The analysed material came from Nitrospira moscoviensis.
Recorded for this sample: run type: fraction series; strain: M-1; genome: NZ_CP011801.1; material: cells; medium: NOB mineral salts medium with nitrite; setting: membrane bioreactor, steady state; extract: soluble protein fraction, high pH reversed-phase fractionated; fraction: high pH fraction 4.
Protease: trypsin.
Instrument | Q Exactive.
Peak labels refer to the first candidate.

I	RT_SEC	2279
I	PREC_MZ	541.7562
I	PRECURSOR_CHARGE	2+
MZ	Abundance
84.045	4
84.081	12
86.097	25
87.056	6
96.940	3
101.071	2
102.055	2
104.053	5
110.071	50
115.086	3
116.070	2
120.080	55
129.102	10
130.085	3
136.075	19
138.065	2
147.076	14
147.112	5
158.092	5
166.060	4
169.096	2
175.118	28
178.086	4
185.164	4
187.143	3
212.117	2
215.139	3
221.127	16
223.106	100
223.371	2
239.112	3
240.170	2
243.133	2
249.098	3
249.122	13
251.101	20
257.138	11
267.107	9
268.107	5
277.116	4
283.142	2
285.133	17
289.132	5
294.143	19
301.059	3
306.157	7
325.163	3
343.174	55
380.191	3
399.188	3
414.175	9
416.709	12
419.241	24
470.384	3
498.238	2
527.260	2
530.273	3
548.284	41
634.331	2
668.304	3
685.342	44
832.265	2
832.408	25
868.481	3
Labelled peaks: {"175.118": "y1", "306.157": "y2", "419.241": "y3", "548.284": "y4", "685.342": "y5", "343.174": "y5²⁺", "832.408": "y6", "416.709": "y6²⁺", "498.238": "y7²⁺", "251.101": "b2", "158.092": "y1-NH3", "289.132": "y2-NH3", "530.273": "y4-H2O", "223.106": "a2", "215.139": "int(EI-CO)", "239.112": "int(HE-CO)", "243.133": "int(EI)", "249.098": "int(HE-H2O)", "257.138": "int(FH-CO)", "267.107": "int(HE)", "285.133": "int(FH)", "380.191": "int(HEI)", "414.175": "int(FHE)", "527.260": "int(FHEI)", "84.045": "imm(E-H2O)", "86.097": "imm(L/I)", "102.055": "imm(E)", "104.053": "imm(M)", "110.071": "imm(H)", "120.080": "imm(F)", "136.075": "imm(Y)"}
Putative peptide: SYFHEIMR
Chance of being right: 99%
Modifications: none
Chemical formula: C49H71N13O13S
Theoretical neutral mass: 1081.5015 Da
Intensity explained: 78%
Cleavages seen: 7 of 7
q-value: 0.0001
Observed mass: 1081.498 Da